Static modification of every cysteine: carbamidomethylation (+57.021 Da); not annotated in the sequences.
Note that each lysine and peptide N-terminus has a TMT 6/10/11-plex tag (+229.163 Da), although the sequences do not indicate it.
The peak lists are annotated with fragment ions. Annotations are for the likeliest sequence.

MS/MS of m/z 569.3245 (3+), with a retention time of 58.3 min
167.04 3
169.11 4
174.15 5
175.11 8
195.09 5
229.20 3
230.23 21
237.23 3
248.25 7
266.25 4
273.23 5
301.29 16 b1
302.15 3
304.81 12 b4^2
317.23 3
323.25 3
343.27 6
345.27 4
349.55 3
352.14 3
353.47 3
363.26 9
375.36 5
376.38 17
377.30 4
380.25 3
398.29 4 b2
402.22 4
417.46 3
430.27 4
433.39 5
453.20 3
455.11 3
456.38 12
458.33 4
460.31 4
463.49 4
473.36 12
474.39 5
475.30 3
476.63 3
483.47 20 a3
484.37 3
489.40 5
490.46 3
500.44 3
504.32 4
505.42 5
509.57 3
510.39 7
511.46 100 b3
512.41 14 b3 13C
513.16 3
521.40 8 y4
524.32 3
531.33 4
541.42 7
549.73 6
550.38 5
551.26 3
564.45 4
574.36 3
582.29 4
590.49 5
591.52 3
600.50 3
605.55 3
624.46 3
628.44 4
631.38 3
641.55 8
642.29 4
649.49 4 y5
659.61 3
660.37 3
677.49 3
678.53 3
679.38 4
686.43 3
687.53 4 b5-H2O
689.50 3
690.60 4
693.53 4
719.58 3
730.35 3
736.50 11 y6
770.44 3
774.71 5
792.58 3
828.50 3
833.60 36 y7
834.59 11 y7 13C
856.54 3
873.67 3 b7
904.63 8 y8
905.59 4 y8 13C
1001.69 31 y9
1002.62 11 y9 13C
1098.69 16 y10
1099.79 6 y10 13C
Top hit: APLPPPAPSQFQAR [99%]
Molecular formula: C76[13C]4H125N20[15N]O20 | Calculated monoisotopic mass: 1704.9514 Da | Explained intensity: 46% | Source protein: Neurosecretory protein VGF (VGF, O15240) | Protein positions: 221-234 | Organism: Homo sapiens | Measured neutral mass: 1704.952 Da

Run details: The specimen is from Homo sapiens. Cleaved with trypsin. Instrument and fragmentation method: Orbitrap Fusion, HCD. Low-resolution MS/MS; allow 0.5 m/z on fragment masses.